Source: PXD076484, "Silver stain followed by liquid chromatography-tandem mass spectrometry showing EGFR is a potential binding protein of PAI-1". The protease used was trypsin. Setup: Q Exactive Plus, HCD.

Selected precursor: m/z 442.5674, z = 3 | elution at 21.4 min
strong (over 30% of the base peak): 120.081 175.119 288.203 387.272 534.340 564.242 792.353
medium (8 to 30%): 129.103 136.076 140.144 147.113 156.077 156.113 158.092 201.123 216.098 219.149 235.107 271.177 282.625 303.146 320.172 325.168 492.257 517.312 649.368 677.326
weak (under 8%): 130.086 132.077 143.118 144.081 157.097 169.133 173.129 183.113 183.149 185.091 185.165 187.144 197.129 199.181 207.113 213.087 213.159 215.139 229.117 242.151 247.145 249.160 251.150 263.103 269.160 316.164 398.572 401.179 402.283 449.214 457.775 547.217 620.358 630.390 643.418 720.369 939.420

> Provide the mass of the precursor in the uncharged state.
1324.680 Da; that is (m/z − 1.00728) times 3.

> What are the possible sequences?
YREDLDFVLR, probability 99%

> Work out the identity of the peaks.
Imm-F at 120.081, Imm-Y at 136.076, y1-NH3 at 158.092, y1 at 175.119, int VL-CO at 185.165, int DL-CO at 201.123, int VL at 213.159, int FV-CO at 219.149, int DL at 229.117, int DF-CO at 235.107, int FV at 247.145, int DF at 263.103, y2-NH3 at 271.177, b4^2 at 282.625, y2 at 288.203, b2-NH3 at 303.146, b2 at 320.172, y3 at 387.272, int RED at 401.179, b3 at 449.214, y4-NH3 at 517.312, y4 at 534.340, b4-NH3 at 547.217, b4 at 564.242, y5 at 649.368, b5 at 677.326, b6 at 792.353, b7 at 939.420

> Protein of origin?
Multidrug resistance-associated protein 1 (ABCC1, P33527), residues 1302 to 1311.

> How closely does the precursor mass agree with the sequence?
With a calculated m/z of 442.5665, the error comes to +2.1 ppm.